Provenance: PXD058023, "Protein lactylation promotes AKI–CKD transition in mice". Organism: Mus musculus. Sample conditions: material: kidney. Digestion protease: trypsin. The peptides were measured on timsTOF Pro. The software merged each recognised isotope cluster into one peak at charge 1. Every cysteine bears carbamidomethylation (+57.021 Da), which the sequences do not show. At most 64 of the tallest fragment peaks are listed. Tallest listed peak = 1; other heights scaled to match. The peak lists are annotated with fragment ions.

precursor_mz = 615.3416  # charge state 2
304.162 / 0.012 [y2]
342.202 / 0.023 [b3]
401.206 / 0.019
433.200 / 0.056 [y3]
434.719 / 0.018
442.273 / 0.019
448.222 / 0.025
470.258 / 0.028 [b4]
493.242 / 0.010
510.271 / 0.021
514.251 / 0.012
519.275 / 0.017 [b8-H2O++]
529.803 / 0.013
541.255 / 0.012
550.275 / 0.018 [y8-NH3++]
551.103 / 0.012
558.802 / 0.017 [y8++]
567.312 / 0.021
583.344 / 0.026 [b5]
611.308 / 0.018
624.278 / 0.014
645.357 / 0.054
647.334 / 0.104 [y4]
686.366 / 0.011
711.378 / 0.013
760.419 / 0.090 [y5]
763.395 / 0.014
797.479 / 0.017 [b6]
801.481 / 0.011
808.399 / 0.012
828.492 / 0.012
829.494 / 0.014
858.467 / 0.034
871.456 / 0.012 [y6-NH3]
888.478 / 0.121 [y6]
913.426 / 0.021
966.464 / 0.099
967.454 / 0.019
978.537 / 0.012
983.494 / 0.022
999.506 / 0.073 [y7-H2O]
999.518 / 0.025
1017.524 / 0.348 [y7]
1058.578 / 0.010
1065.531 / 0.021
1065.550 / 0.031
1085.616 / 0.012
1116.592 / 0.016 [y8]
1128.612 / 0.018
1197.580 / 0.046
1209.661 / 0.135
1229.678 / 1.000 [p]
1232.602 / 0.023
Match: LVEQLK[hydroxyisobutyryl]EER
Posterior probability: 90%
Close rivals: n/a
PTMs: hydroxyisobutyrylation on K6 | Elemental formula: C53H92N14O19 | Calculated mass: 1228.6663 Da | Mass error: +1.9 ppm | Matched intensity: 69% | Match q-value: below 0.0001 | Protein: Luc7-like protein 3 (Luc7l3, Q5SUF2) | Position in protein: 161-169 | Observed mass: 1228.669 Da | Order not fixed by the main ion series: E8-R9